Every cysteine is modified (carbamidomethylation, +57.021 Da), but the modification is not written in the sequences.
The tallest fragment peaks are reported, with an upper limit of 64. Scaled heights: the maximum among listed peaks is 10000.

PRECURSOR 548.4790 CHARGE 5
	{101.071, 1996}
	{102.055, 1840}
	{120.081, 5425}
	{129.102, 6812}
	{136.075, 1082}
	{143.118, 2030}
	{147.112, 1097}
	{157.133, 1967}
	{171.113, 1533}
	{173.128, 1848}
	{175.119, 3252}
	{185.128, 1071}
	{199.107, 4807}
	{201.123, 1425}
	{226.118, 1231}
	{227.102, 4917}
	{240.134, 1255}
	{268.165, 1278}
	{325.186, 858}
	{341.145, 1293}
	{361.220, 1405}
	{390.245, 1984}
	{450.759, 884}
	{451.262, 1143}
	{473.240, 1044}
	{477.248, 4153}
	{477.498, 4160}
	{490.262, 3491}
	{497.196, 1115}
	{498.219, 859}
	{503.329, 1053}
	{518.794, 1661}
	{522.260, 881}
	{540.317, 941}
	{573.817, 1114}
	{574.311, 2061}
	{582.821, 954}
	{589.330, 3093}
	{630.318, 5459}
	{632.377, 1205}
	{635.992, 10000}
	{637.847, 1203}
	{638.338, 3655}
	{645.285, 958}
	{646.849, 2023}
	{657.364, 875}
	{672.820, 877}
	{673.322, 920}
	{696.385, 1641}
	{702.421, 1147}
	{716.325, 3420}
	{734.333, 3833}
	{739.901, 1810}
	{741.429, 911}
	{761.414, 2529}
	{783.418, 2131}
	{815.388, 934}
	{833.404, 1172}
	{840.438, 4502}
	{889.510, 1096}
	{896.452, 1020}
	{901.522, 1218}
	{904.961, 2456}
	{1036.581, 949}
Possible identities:
* EKEEFAVPENSSVQQFKEEISKR - 0.99
Modified residues: none
Molecular formula: C119H188N32O42
Precursor mass error: +1.0 ppm
Matched intensity: 65%
Bond coverage: 16 of 22
Protein: Ubiquilin-1 (UBQLN1, Q9UMX0)
Residues whose order the peaks leave open: E1-A6, S21-K22
Fragment annotation: imm Q = 101.071 | a_1 = 102.055 | imm F = 120.081 | AV-CO internal = 143.118 | AV internal = 171.113 | IS-CO internal = 173.128 | y_1 = 175.119 | PE-CO internal = 199.107 | IS internal = 201.123 | PE internal = 227.102 | b_2-H2O = 240.134 | AVP internal = 268.165 | PEN internal = 341.145 | y_3 = 390.245 | b_4-H2O = 498.219 | y_4 = 503.329 | y_8++ = 518.794 | y_9-H2O++ = 573.817 | y_9-NH3++ = 574.311 | y_9++ = 582.821 | y_5 = 632.377 | y_16+++ = 635.992 | y_10-H2O++ = 637.847 | y_10-NH3++ = 638.338 | b_5-H2O = 645.285 | y_10++ = 646.849 | y_11++ = 696.385 | b_6-H2O = 716.325 | b_6 = 734.333 | y_12++ = 739.901 | y_6 = 761.414 | y_13++ = 783.418 | b_7-H2O = 815.388 | b_7 = 833.404 | y_14++ = 840.438 | y_7 = 889.510 | y_15-NH3++ = 896.452 | y_15++ = 904.961 | y_8 = 1036.581

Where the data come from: The sample was taken from Homo sapiens. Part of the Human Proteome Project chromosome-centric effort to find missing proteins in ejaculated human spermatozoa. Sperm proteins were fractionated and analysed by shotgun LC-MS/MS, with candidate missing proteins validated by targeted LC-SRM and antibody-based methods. Conditions of this sample: material: ejaculated spermatozoa. Proteins were cut into peptides with trypsin. Fragmentation mode: HCD.